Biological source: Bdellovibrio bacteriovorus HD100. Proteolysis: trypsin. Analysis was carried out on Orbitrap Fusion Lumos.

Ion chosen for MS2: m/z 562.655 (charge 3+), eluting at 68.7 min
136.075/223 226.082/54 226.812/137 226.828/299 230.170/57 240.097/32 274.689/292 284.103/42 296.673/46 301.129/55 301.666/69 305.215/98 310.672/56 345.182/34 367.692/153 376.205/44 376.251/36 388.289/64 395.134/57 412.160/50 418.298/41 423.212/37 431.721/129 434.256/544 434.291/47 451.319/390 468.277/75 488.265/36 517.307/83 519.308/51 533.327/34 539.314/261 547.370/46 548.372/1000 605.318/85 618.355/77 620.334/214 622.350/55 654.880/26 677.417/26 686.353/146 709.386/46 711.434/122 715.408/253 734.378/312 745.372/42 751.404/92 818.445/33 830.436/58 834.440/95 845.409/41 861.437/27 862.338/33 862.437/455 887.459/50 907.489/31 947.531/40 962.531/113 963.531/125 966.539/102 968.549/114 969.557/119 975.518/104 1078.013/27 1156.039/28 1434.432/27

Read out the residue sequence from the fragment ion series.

Precursor m/z 562.655 at 3+ works out to 1684.943 Da neutral mass.

y series, read from the C-terminus, beginning at water plus a proton (19.018):
y1 451.319: +432.301 = K(+304.21)
y2 548.372: +97.053 = P
y3 711.434: +163.062 = Y
Delta (MH+ - last y): 974.52 = a gap, not read here

b ladder, starting at 1.007 for a proton, read from the N-terminus:
b1 434.256: +433.249 = E with the terminal +304.21
b2 620.334: +186.078 = W
b3 734.378: +114.044 = N
b4 862.437: +128.059 = Q
b5 975.518: +113.081 = L/I
(MH+ - H2O) less the final b ion: 692.42 = a gap, not read here

The peptide in the match is [+304.2071]-EWNQLYPK[+304.2071], at 1684.943 Da by calculation. The ladders do not distinguish L from I.

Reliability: secure, 99%
Marked peaks:
  136.075 imm. Y
  274.689 y2++
  301.129 int. WN
  305.215 intact tag
  434.256 b1+
  434.291 y1-NH3+
  451.319 y1+
  468.277 y5-NH3++
  548.372 y2+
  620.334 b2+
  711.434 y3+
  734.378 b3+
  834.440 a4+
  845.409 b4-NH3+
  862.437 b4+
  947.531 a5+
  975.518 b5+